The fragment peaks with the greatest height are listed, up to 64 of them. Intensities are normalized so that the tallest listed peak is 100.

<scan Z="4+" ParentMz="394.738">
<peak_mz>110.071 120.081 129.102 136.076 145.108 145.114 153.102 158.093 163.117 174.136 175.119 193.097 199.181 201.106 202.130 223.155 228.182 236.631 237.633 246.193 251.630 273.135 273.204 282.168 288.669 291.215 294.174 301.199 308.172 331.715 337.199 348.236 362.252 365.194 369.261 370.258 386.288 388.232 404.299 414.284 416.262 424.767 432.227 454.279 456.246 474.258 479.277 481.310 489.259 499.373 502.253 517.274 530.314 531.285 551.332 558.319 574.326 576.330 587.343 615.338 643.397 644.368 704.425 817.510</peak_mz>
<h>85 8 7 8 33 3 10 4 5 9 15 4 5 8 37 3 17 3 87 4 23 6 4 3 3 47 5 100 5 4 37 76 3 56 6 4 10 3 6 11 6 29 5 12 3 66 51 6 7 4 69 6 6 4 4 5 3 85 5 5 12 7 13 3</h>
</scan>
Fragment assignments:
291.215 → y1+ +K[iTRAQ4plex]
348.236 → y2+ +G
479.277 → y3+ +M
576.330 → y4+ +P
288.669 → y4++
424.767 → y5++ +K[iTRAQ4plex]
481.310 → y6++ +L
202.130 → b1+ +[iTRAQ4plex]-G
365.194 → b2+ +Y
502.253 → b3+ +H
251.630 → b3++
615.338 → b4+ +L
308.172 → b4++
273.204 → y1-H2O+
558.319 → y4-H2O+
174.136 → a1+
337.199 → a2+
474.258 → a3+
587.343 → a4+
370.258 → int(K[iTRAQ4plex]P)
386.288 → int(LK[iTRAQ4plex])
499.373 → int(LLK[iTRAQ4plex])
110.071 → imm(H)
136.076 → imm(Y)
145.108 → whole tag
Candidates, best first:
1. [iTRAQ4plex]-GYHLLK[iTRAQ4plex]PMGK[iTRAQ4plex], probability 0.90
Molecular formula: C65[13C]9H122N17[15N]3O15S | Bond coverage: 9 of 9 | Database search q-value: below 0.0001 | Observed mass: 1574.923 Da | Order not shown by the fragments: none

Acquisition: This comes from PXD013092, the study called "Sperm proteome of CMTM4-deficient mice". In terms of species, the sample is from Mus musculus. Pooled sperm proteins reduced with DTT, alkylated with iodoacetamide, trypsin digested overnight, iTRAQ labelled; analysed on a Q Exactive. Cleavage enzyme: trypsin. The spectra were recorded on Q Exactive.